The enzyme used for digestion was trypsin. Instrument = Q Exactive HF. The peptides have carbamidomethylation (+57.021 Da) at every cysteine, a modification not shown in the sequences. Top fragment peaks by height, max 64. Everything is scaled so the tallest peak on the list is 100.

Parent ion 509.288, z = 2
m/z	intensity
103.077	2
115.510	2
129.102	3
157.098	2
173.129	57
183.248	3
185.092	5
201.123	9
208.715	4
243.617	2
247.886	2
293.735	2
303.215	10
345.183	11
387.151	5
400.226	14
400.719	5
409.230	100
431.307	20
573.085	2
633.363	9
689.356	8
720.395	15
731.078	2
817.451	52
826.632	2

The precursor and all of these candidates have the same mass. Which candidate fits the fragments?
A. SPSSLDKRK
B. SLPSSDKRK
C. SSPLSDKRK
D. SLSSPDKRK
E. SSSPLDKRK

Candidate B. Matched b and y ions stand at 3 for A, 7 for B, 3 for C, 5 for D and 2 for E.

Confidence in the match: 0.99
Fragment assignments: 129.102: y1-H2O, 157.098: PS-CO internal, 173.129: a2, 185.092: PS internal, 201.123: b2, 303.215: y2, 387.151: PSSD internal, 400.226: y7-H2O++, 400.719: y7-NH3++, 409.230: y7++, 431.307: y3, 633.363: y5, 720.395: y6, 817.451: y7